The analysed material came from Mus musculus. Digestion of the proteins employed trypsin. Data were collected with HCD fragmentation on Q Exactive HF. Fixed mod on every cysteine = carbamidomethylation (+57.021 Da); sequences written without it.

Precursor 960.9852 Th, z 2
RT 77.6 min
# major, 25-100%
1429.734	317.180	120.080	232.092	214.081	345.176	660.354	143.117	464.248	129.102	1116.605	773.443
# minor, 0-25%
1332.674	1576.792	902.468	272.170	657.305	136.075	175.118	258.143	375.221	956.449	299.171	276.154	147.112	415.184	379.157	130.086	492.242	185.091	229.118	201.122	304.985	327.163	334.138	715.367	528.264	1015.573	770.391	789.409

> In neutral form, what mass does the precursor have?
By the relation M = (m/z − 1.00728) × 2, M is 1919.956 Da.

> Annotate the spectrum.
147.112 y(1), 276.154 y(2), 375.221 y(3), 660.354 y(6), 773.443 y(7), 902.468 y(8), 1015.573 y(9), 1116.605 y(10), 1332.674 y(12), 1429.734 y(13), 715.367 y(13)++, 1576.792 y(14), 232.092 b(3), 345.176 b(4), 492.242 b(5), 129.102 y(1)-H2O, 130.086 y(1)-NH3, 258.143 y(2)-H2O, 214.081 b(3)-H2O, 327.163 b(4)-H2O, 317.180 a(4), 464.248 a(5), 185.091 int(PS), 201.122 int(EV-CO), 229.118 int(EV), 528.264 int(PSETL), 657.305 int(PSETLE), 120.080 immonium F

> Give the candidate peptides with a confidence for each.
* SSGIFPSETLEIGEVVEK, very high, 99%

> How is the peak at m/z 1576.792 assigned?
The ion at m/z 1576.792 is y(14), corresponding to the last 14 residues (FPSETLEIGEVVEK), charge 1+.